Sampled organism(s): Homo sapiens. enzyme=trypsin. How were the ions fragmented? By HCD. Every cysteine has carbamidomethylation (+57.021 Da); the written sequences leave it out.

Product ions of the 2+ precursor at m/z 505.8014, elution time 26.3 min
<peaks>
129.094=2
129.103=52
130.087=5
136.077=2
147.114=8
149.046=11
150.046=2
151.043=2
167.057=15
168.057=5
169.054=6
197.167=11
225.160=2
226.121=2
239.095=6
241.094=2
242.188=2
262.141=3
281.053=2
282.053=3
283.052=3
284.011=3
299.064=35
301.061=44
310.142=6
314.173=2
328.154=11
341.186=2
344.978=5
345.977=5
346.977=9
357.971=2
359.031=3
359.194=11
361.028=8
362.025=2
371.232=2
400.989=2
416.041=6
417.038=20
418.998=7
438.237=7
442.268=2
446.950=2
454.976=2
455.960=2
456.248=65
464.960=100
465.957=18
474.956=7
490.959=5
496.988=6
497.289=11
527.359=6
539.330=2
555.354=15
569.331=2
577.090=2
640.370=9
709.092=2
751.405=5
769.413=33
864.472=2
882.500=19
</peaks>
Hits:
* KIEALPPDK (confidence 0.99)
Modifications: none
Precursor mass error: +7.4 ppm
Share of listed intensity explained: 41%
Bond coverage: 8 of 8
Protein: DENN domain-containing protein 2C (DENND2C, Q68D51)
Protein positions: 152-160
Organism: Homo sapiens
Observed mass: 1009.588 Da
Fragment annotation: 456.248 y4 | 129.103 y1-H2O | 769.413 y7 | 882.500 y8 | 555.354 b5 | 497.289 precursor-NH3++ | 359.194 y3 | 640.370 y6 | 147.114 y1 | 438.237 y4-H2O | 310.142 int PPD | 527.359 a5 | 130.087 y1-NH3 | 751.405 y7-H2O | 262.141 y2 | 242.188 b2 | 569.331 y5 | 314.173 int IEA | 442.268 b4 | 371.232 b3 | 225.160 b2-NH3 | 341.186 y3-H2O